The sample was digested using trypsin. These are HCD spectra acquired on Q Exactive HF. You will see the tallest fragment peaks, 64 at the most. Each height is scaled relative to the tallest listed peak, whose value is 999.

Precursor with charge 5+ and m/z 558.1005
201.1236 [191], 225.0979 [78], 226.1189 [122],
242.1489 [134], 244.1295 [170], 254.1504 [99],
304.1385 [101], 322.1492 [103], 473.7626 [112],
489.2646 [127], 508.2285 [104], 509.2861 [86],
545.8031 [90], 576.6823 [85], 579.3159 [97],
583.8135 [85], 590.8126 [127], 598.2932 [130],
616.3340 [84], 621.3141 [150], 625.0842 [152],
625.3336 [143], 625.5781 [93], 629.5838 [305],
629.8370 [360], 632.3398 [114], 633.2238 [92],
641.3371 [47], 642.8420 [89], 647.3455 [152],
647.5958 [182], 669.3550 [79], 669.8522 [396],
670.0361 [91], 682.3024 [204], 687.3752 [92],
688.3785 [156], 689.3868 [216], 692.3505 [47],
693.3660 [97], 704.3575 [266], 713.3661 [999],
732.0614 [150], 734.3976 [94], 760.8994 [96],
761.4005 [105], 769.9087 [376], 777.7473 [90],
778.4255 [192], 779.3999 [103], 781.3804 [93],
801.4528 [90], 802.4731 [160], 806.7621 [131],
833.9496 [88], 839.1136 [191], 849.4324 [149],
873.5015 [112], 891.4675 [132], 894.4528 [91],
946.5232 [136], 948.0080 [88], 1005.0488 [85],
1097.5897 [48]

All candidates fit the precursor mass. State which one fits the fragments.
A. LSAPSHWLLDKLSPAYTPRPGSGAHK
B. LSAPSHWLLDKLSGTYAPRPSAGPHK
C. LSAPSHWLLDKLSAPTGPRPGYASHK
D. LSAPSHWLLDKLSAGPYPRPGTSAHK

Answer: B
The b and y ions that match come to 15 for A, 20 for B, 14 for C and 14 for D.

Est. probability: 99%
Explained peaks:
201.12	b2
225.10	internal SH
226.12	internal AGP
244.13	internal DK
254.15	b3-H2O
304.14	internal PSH-H2O
322.15	internal PSH
473.76	y9++
508.23	internal PSHW
509.29	y5
590.81	y11++
616.33	b11-NH3++
621.31	internal PSHWL
632.34	y18+++
641.34	y12++
669.85	y13++
670.04	y19+++
693.37	y7
704.36	y14-H2O++
713.37	y14++
732.06	y20+++
734.40	internal PSHWLL
760.90	y15-H2O++
761.40	y15-NH3++
769.91	y15++
777.75	y21+++
806.76	y22+++
833.95	y16++
839.11	y23+++
891.47	y17++
946.52	y9
948.01	y18++
1097.59	y20++